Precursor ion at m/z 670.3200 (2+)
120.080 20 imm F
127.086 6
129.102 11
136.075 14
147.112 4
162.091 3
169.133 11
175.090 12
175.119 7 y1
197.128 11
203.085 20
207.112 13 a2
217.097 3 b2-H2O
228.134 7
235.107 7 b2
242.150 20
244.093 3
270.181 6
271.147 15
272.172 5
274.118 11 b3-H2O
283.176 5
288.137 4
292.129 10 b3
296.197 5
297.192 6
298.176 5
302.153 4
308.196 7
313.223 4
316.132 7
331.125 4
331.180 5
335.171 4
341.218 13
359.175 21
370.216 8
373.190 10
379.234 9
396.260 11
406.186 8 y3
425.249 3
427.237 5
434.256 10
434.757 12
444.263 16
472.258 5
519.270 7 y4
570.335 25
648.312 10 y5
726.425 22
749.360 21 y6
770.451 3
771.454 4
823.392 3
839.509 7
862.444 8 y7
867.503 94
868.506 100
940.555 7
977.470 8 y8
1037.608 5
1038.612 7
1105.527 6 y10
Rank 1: FSGADITEICQR (moderate); alternatively FSGADLTEICQR (very weak)
These differ only by I and L, which have the same mass.
Measured neutral mass: 1338.625 Da

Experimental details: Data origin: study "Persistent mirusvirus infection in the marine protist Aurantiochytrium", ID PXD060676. The sample: organism: Aurantiochytrium limacinum; strain: ATCC MYA-1381. Digestion of the proteins employed trypsin. The measurements used Orbitrap Fusion Lumos as the mass spectrometer and HCD for fragmentation.